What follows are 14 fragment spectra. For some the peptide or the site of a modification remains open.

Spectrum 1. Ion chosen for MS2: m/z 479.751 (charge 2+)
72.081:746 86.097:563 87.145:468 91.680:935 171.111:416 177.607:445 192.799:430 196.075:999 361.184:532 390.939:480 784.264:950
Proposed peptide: no confident match

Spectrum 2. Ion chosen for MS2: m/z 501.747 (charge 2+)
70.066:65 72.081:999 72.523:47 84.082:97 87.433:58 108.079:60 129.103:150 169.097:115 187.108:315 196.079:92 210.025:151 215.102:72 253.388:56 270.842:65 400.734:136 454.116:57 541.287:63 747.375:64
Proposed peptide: APSTAATP(ox)DR, 35%
Fragment ions: 747.375 -> y7 | 169.097 -> b2 | 70.066 -> immonium P

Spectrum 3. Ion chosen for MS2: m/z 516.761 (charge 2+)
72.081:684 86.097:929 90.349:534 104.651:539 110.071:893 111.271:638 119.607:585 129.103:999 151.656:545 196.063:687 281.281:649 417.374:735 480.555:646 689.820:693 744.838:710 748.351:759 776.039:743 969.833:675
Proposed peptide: no confident match

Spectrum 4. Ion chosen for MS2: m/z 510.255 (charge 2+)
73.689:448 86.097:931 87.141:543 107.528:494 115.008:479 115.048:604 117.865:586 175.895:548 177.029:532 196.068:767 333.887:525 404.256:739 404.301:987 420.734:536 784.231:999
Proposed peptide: NGNEAQKEK with an M+2 precursor, 30%
Fragment ions: 404.256 -> y3

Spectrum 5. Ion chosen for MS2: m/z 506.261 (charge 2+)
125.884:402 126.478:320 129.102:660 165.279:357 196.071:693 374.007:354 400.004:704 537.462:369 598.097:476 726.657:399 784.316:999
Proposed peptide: unknown

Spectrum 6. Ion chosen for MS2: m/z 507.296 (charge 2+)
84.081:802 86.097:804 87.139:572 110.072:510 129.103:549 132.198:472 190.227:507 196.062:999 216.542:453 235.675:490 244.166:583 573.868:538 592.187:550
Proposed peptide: KPGVSEGLPK with an M+2 precursor, 45%
Fragment ions: 244.166 -> y2 | 129.103 -> y1-H2O | 84.081 -> immonium K-NH3 | 86.097 -> immonium L/I

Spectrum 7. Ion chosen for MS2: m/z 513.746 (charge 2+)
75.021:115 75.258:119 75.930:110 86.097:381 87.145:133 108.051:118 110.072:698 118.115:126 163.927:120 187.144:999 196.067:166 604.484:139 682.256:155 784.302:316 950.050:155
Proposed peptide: unassigned

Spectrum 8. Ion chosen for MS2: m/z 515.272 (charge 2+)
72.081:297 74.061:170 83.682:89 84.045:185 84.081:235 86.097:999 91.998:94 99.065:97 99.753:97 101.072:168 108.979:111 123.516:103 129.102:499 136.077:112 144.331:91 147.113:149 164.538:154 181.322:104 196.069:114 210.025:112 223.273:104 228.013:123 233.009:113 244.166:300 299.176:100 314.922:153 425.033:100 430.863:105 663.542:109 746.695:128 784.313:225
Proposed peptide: QGLYGPP(ox)GPK, 30%
Fragment ions: 147.113 -> y1 | 244.166 -> y2 | 299.176 -> b3 | 129.102 -> y1-H2O | 101.072 -> a1 | 84.045 -> immonium Q-NH3 | 84.081 -> immonium K-NH3 | 86.097 -> immonium L/I | 136.077 -> immonium Y

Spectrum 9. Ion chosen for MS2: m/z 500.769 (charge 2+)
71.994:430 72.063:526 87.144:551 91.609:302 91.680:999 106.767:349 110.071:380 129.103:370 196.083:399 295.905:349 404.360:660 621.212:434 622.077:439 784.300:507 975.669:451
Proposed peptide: not identified

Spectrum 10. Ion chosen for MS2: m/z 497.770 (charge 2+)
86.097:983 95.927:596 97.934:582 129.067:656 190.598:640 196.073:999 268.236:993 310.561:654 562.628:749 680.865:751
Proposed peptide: not identified

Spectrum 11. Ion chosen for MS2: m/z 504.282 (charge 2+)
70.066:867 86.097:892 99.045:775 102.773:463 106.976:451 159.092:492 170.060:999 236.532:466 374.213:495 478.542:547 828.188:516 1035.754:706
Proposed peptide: not identified

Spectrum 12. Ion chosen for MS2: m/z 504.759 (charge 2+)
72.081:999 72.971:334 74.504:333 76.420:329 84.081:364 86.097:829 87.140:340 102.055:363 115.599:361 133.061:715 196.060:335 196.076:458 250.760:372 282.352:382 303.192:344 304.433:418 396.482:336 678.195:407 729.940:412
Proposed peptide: unidentified

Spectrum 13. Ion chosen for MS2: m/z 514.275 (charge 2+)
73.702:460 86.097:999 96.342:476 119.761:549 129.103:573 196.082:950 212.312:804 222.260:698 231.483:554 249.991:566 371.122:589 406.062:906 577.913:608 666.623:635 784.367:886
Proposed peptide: KGP(ox)IGPEGEK, 20%; alternatively KGPIGP(ox)EGEK, 15%
The peaks do not settle the modification site.
Fragment ions, assuming the first: 129.103 -> y1-H2O | 86.097 -> immonium L/I

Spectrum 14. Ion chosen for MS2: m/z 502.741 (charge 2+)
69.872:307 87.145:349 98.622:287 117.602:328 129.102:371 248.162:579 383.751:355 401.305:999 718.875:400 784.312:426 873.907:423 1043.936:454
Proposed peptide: no peptide assigned

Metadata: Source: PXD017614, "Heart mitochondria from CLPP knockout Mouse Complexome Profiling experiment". The sample was obtained from Mus musculus. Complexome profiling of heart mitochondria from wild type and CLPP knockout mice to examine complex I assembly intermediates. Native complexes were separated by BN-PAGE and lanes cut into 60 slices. Digestion was done with trypsin. Instrument of acquisition: Q Exactive. Where isotope peaks gave a fragment's charge, it was converted to its singly charged m/z.